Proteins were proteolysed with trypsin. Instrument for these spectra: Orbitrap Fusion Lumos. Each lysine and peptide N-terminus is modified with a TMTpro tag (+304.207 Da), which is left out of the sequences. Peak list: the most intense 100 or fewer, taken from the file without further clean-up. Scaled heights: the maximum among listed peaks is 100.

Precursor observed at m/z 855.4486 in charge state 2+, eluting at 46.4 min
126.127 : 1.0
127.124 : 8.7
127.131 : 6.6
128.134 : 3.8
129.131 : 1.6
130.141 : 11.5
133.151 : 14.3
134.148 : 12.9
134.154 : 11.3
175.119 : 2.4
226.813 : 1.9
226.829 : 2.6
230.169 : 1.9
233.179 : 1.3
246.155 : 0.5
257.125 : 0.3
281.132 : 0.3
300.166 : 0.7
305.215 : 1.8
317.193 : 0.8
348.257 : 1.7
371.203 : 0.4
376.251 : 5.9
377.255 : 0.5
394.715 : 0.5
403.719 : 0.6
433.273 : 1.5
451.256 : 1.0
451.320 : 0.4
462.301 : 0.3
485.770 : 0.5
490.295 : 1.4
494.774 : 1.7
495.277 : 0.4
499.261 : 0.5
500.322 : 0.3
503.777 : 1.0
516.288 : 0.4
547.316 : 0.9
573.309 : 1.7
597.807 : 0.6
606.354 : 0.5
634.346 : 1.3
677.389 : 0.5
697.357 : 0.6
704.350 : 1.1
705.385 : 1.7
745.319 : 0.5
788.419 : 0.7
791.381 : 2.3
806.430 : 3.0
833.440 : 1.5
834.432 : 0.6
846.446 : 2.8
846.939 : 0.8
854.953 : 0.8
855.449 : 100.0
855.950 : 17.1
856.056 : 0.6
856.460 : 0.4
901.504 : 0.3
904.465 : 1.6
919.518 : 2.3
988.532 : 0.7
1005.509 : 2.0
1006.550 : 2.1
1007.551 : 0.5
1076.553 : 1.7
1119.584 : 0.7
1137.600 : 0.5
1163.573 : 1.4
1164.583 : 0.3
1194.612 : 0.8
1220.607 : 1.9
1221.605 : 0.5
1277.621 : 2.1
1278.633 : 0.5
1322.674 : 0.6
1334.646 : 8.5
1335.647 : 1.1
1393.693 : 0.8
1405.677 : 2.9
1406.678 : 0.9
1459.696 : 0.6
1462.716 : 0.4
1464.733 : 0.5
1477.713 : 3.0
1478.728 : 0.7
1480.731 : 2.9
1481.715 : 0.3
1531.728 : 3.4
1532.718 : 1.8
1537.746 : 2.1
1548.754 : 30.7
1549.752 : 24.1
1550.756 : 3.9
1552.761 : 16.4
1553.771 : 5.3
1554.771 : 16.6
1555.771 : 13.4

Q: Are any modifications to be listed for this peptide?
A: No, none to report.

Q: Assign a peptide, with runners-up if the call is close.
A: AGGGSATLSMGQAAAR
Probability correct: 99%

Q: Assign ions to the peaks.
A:
mz,ion
126.127,tag reporter
127.124,tag reporter
127.131,tag reporter
128.134,tag reporter
129.131,tag reporter
130.141,tag reporter
133.151,tag reporter
134.148,tag reporter
134.154,tag reporter
175.119,y1
246.155,y2
257.125,int GQA
300.166,y3-NH3
305.215,intact tag
317.193,y3
348.257,a1
371.203,y4-NH3
376.251,b1
377.255,b1 13C
433.273,b2
462.301,a3
490.295,b3
499.261,y5-NH3
516.288,y5
547.316,b4
573.309,y6
606.354,a5
634.346,b5
677.389,a6
704.350,y7
705.385,b6
788.419,b7-H2O
791.381,y8
806.430,b7
846.446,prec-H2O++
855.449,prec++
855.950,prec++ 13C
901.504,b8-H2O
904.465,y9
919.518,b8
988.532,b9-H2O
1005.509,y10
1006.550,b9
1007.551,b9 13C
1076.553,y11
1119.584,b10-H2O
1137.600,b10
1163.573,y12
1164.583,y12 13C
1194.612,b11
1220.607,y13
1221.605,y13 13C
1277.621,y14
1278.633,y14 13C
1322.674,b12
1334.646,y15
1335.647,y15 13C
1393.693,b13
1464.733,b14

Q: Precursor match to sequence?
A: Computed m/z 855.4498, giving -1.4 ppm error.

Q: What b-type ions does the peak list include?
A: b1, b2, b3, b4, b5, b6, b7, b8, b9, b10, b11, b12, b13 and b14.